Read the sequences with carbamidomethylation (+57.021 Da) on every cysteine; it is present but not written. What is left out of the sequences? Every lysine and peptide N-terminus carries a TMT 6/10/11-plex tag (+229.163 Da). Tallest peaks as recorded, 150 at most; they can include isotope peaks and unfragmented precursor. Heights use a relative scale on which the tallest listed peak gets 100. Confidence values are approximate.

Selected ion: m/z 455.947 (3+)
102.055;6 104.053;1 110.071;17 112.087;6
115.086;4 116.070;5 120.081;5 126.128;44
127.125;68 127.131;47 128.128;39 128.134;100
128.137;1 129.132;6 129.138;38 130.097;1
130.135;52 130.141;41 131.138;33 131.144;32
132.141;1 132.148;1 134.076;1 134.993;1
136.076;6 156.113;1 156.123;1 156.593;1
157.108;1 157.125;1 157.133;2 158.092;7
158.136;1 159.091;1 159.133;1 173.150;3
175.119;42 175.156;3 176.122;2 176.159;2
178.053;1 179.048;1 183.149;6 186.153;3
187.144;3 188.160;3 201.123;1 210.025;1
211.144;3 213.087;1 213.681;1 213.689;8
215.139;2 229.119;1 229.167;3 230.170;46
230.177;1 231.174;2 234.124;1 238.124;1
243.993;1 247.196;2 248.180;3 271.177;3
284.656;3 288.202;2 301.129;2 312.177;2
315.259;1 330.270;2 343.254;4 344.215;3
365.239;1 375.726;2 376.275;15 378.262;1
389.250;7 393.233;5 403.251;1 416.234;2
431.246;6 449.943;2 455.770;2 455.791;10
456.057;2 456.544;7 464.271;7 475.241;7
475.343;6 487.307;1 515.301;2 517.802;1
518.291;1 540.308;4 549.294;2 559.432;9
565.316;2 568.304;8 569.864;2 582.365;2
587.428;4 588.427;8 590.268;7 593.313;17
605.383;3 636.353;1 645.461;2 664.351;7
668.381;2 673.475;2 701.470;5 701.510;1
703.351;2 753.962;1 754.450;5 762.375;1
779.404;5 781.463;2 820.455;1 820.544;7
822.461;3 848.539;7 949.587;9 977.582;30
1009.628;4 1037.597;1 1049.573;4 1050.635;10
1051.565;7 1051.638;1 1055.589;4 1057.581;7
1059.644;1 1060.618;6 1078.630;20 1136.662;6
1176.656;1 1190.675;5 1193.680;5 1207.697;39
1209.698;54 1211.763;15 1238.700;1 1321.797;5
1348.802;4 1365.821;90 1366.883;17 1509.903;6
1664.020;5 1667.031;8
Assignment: KNFETLR
Confidence: high, 99%
Mods: only the fixed ones; Formula: C56[13C]8H106N14[15N]2O16; Calculated mass: 1364.8182 Da; Intensity explained: 64%; Cleavages seen: 6 of 6; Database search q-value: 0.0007; Source protein: Protein PBDC1 (PBDC1, Q9BVG4); Neutral mass: 1364.819 Da
Marked peaks:
| m/z | ion |
|---|---|
| 128.134 | reporter ion |
| 1365.821 | precursor |
| 127.125 | reporter ion |
| 130.135 | reporter ion |
| 127.131 | reporter ion |
| 230.170 | tag ion |
| 126.128 | reporter ion |
| 175.119 | y1 |
| 130.141 | reporter ion |
| 128.128 | reporter ion |
| 129.138 | reporter ion |
| 131.138 | reporter ion |
| 131.144 | reporter ion |
| 977.582 | b4 |
| 1078.630 | b5 |
| 1050.635 | a5 |
| 559.432 | a1 |
| 949.587 | a4 |
| 848.539 | b3 |
| 389.250 | y3 |
| 820.544 | a3 |
| 158.092 | y1-NH3 |
| 102.055 | imm(E) |
| 1060.618 | b5-H2O |
| 129.132 | reporter ion |
| 112.087 | imm(R-NH3) |
| 120.081 | imm(F) |
| 779.404 | y6 |
| 701.470 | b2 |
| 587.428 | b1 |
| 271.177 | y2-NH3 |
| 176.122 | y1 M+1 |
| 231.174 | tag ion M+1 |
| 449.943 | precursor-H2O 3+ |
| 288.202 | y2 |
| 673.475 | a2 |
| 518.291 | y4 |
| 762.375 | y6-NH3 |
| 157.108 | y1-H2O |
| 128.137 | reporter ion |
| 132.148 | reporter ion M+1 |
| 1051.638 | a5 M+1 |
| 132.141 | reporter ion M+1 |

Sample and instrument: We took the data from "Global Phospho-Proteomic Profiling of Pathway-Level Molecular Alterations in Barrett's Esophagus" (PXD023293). Organism: Homo sapiens. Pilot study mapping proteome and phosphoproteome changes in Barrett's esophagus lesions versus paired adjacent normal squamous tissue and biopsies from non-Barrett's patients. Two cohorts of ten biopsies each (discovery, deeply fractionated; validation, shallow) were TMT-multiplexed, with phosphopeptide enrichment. Sample conditions: material: esophageal biopsy; multiplexed: Barrett's esophagus, paired adjacent normal and non-Barrett's control biopsies. Protease used: trypsin. These spectra were measured on Q Exactive HF-X. Fragments with a clear isotope pattern were recalculated as singly charged ions.